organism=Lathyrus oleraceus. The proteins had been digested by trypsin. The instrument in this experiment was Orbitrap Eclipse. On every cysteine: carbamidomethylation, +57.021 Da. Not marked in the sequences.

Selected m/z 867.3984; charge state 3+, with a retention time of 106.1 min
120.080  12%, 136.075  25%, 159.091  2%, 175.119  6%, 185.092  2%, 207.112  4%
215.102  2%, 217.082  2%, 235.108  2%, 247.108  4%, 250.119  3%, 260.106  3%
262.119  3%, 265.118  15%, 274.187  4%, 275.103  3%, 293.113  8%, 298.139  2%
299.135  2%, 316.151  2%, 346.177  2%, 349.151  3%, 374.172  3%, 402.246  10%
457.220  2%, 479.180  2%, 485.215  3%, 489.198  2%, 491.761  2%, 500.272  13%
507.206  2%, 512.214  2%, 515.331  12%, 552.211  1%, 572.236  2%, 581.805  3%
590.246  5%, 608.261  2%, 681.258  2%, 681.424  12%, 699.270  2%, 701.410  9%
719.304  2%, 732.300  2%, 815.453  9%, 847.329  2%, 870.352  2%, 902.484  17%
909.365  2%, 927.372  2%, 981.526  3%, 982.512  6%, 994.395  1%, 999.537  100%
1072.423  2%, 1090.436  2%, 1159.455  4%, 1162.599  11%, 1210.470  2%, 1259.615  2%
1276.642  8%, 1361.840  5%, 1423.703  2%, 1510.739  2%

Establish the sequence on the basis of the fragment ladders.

The 3+ precursor ion, m/z 867.3984, has neutral mass 2599.173 Da.

y series read C-terminus first; origin at water plus a proton (19.018):
y1 175.119: +156.101 = R
y2 274.187: +99.068 = V
y3 402.246: +128.059 = Q
y4 515.331: +113.085 = L/I
y5 701.410: +186.079 = W
y6 815.453: +114.043 = N
y7 902.484: +87.031 = S
y8 999.537: +97.053 = P
y9 1162.599: +163.062 = Y
y10 1276.642: +114.043 = N
y11 1423.703: +147.061 = F
y12 1510.739: +87.036 = S
Mass difference, last y ion to MH+: 1089.44 = an unassigned stretch

With a proton (1.007) as the starting point, the b ladder from the N-terminus reads:
b2 293.113: +292.106 = a mass that would fit E + Y
b4 507.206: +214.093 = a mass that would fit D + V
b5 608.261: +101.055 = T
b7 870.352: +262.091 = a mass that would fit D + F, or M + M
b8 927.372: +57.020 = G
b9 1090.436: +163.064 = Y

Result: <292.106><214.093>T<262.091>GYSFNYPSNWLQVR, incomplete where a mass is shown. Each L may be isoleucine.

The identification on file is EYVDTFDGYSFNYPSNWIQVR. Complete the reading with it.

Gap 292.106 -> EY (292.106)
Gap 214.093 -> VD (214.095)
Gap 262.091 -> FD (262.095)
The whole peptide comes to 2599.166 Da, against 2599.173 measured.

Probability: 99%
Explained peaks: 120.080 imm F; 136.075 imm Y; 159.091 imm W; 175.119 y1+; 185.092 internal PS; 207.112 internal SF-CO; 215.102 internal VD; 217.082 internal DT; 235.108 internal SF; 262.119 internal FN; 265.118 a2+; 274.187 y2+; 275.103 b2-H2O+; 293.113 b2+; 298.139 internal VDT-H2O; 299.135 internal PSN; 316.151 internal VDT; 349.151 internal SFN; 374.172 b3-H2O+; 402.246 y3+; 479.180 internal DTFD; 485.215 internal PSNW; 489.198 b4-H2O+; 491.761 y8-NH3++; 500.272 y8++; 507.206 b4+; 512.214 internal YSFN; 515.331 y4+; 581.805 y9++; 590.246 b5-H2O+; 608.261 b5+; 701.410 y5+; 815.453 y6+; 870.352 b7+; 902.484 y7+; 909.365 b8-H2O+; 927.372 b8+; 981.526 y8-H2O+; 982.512 y8-NH3+; 999.537 y8+; 1072.423 b9-H2O+; 1090.436 b9+; 1159.455 b10-H2O+; 1162.599 y9+; 1259.615 y10-NH3+; 1276.642 y10+; 1423.703 y11+; 1510.739 y12+